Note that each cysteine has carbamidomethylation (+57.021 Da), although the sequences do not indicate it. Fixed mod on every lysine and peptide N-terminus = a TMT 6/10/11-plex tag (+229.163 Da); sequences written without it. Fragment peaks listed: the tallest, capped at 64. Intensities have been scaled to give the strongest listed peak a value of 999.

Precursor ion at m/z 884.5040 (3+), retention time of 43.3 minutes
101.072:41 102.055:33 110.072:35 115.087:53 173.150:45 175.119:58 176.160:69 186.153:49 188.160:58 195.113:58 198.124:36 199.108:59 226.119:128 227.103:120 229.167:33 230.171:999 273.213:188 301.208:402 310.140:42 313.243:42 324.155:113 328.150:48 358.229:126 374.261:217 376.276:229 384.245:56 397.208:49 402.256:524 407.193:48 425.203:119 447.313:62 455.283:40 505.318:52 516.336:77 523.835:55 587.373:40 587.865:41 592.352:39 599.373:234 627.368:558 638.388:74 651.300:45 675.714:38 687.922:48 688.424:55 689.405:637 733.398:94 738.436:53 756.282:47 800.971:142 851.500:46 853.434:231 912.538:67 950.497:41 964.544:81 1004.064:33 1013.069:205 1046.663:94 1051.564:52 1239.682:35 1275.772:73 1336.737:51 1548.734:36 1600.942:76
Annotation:
| m/z | ion |
|---|---|
| 101.072 | imm. Q |
| 102.055 | imm. E |
| 195.113 | internal PP |
| 198.124 | internal PQ-CO |
| 199.108 | internal TP |
| 226.119 | internal PQ |
| 227.103 | internal PE |
| 230.171 | tag ion |
| 273.213 | a1 |
| 301.208 | b1 |
| 310.140 | internal PET-H2O |
| 324.155 | internal PPE |
| 328.150 | internal PET |
| 374.261 | a2 |
| 376.276 | y1 |
| 384.245 | b2-H2O |
| 402.256 | b2 |
| 425.203 | internal PPET |
| 505.318 | y2 |
| 523.835 | y5++ |
| 587.373 | internal TQK |
| 587.865 | y6++ |
| 592.352 | y3 |
| 599.373 | a4 |
| 627.368 | b4 |
| 638.388 | y7++ |
| 651.300 | internal PPETPE |
| 687.922 | y8++ |
| 688.424 | y8++ isotope |
| 689.405 | y4 |
| 800.971 | y10++ |
| 851.500 | y11++ |
| 912.538 | internal PEVTQK |
| 964.544 | y13++ |
| 1004.064 | y14-H2O++ |
| 1013.069 | y14++ |
| 1046.663 | y5 |
| 1051.564 | b8 |
| 1275.772 | y7 |
| 1600.942 | y10 |
Candidate sequences: {"ATPQPPETPEVTQKPSEK": 0.99}
Monoisotopic mass: 2650.4786 Da
Mass error: +4.3 ppm
Cleavages seen: 14 of 17
Protein match: Cardiomyopathy-associated protein 5 (Cmya5, Q70KF4)
Organism: Mus musculus

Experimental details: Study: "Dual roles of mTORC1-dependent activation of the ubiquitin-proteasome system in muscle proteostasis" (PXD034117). The sample material stems from Mus musculus. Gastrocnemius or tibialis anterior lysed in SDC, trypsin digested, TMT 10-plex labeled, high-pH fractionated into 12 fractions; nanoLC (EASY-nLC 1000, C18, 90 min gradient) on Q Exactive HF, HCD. Conditions of this sample: material: skeletal muscle. The proteins had been digested by trypsin. The instrument used was Q Exactive HF.